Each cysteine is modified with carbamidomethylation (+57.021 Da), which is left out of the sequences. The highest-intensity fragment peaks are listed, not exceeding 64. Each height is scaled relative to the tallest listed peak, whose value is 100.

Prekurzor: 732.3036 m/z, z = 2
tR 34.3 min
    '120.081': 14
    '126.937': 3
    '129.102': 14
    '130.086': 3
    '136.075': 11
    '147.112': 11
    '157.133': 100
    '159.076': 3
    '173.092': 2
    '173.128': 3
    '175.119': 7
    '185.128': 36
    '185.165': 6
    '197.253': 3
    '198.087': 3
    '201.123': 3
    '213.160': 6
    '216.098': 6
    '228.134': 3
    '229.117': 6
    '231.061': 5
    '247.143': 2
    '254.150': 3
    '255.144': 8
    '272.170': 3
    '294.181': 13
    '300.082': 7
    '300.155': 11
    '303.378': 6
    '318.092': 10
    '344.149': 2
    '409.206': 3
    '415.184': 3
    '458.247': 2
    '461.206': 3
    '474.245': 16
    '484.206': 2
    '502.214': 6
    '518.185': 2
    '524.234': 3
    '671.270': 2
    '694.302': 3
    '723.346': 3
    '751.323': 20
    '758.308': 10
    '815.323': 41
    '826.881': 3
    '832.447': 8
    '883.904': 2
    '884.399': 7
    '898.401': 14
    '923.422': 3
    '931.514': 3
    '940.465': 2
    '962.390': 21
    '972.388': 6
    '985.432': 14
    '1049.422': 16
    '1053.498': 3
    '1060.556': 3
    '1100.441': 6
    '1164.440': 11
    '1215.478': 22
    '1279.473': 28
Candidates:
1) AIDDSFGSM(+15.99)DDFK, 0.99
PTMs: oxidation on M9
Chemical formula: C62H90N14O25S
Theoretical neutral mass: 1462.5922 Da
Precursor mass error: +0.3 ppm
Intensity explained: 70%
Bond coverage: 11 of 12
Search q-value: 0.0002
Order not fixed by the main ion series: A1-I2
Peak annotations:
    '120.081': 14 [F immonium]
    '126.937': 3 [?]
    '129.102': 14 [y1-H2O]
    '130.086': 3 [y1-NH3]
    '136.075': 11 [?]
    '147.112': 11 [y1]
    '157.133': 100 [a2]
    '159.076': 3 [?]
    '173.092': 2 [?]
    '173.128': 3 [?]
    '175.119': 7 [?]
    '185.128': 36 [b2]
    '185.165': 6 [?]
    '197.253': 3 [?]
    '198.087': 3 [?]
    '201.123': 3 [internal-ID-CO]
    '213.160': 6 [?]
    '216.098': 6 [?]
    '228.134': 3 [?]
    '229.117': 6 [internal-ID]
    '231.061': 5 [internal-DD]
    '247.143': 2 [?]
    '254.150': 3 [?]
    '255.144': 8 [?]
    '272.170': 3 [?]
    '294.181': 13 [y2]
    '300.082': 7 [internal-DDS-H2O]
    '300.155': 11 [b3]
    '303.378': 6 [?]
    '318.092': 10 [internal-DDS]
    '344.149': 2 [?]
    '409.206': 3 [y3]
    '415.184': 3 [b4]
    '458.247': 2 [?]
    '461.206': 3 [?]
    '474.245': 16 [?]
    '484.206': 2 [b5-H2O]
    '502.214': 6 [b5]
    '518.185': 2 [?]
    '524.234': 3 [y4]
    '671.270': 2 [y5]
    '694.302': 3 [y6-CH4SO]
    '723.346': 3 [?]
    '751.323': 20 [y7-CH4SO]
    '758.308': 10 [y6]
    '815.323': 41 [y7]
    '826.881': 3 [?]
    '832.447': 8 [?]
    '883.904': 2 [?]
    '884.399': 7 [?]
    '898.401': 14 [?]
    '923.422': 3 [?]
    '931.514': 3 [?]
    '940.465': 2 [?]
    '962.390': 21 [y8]
    '972.388': 6 [?]
    '985.432': 14 [?]
    '1049.422': 16 [y9]
    '1053.498': 3 [?]
    '1060.556': 3 [?]
    '1100.441': 6 [?]
    '1164.440': 11 [y10]
    '1215.478': 22 [y11-CH4SO]
    '1279.473': 28 [y11]

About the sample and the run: Proteolysis was carried out with trypsin. How were the ions fragmented? By HCD.